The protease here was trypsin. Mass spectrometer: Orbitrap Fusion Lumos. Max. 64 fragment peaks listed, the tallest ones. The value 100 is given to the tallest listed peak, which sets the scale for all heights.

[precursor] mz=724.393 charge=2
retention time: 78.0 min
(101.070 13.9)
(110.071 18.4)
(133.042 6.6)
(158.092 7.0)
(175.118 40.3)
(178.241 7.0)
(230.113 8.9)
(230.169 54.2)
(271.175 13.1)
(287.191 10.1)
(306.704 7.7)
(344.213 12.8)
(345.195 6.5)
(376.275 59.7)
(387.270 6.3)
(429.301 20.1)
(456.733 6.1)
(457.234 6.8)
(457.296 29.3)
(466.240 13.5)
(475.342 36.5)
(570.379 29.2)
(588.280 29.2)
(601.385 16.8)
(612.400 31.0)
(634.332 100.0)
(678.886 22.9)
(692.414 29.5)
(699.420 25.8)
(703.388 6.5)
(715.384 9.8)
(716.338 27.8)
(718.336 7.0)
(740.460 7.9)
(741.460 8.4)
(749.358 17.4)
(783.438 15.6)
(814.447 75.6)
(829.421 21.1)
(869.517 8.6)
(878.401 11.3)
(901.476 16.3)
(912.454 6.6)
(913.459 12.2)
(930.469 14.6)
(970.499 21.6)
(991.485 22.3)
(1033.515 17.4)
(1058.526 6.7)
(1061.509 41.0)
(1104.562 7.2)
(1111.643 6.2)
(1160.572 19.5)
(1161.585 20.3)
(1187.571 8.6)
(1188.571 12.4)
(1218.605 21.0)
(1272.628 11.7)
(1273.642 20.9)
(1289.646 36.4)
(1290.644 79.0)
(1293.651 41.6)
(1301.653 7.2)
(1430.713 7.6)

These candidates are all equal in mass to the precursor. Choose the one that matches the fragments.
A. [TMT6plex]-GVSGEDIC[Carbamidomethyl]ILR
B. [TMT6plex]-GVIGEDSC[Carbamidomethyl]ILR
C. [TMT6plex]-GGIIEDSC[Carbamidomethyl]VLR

The answer is C.

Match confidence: 99%
Peak labels:
* 634.332 = y5
* 814.447 = b6
* 230.169 = whole tag
* 1061.509 = b8
* 175.118 = y1
* 457.296 = b3
* 570.379 = b4
* 699.420 = b5
* 991.485 = y8
* 1161.585 = y10
* 429.301 = a3
* 1160.572 = b9
* 749.358 = y6
* 1033.515 = a8
* 901.476 = b7
* 271.175 = y2-NH3
* 344.213 = b2
* 878.401 = y7
* 287.191 = b1
* 715.384 = precursor-H2O^2
* 1104.562 = y9
* 158.092 = y1-NH3
* 133.042 = immonium C(cam)
* 387.270 = y3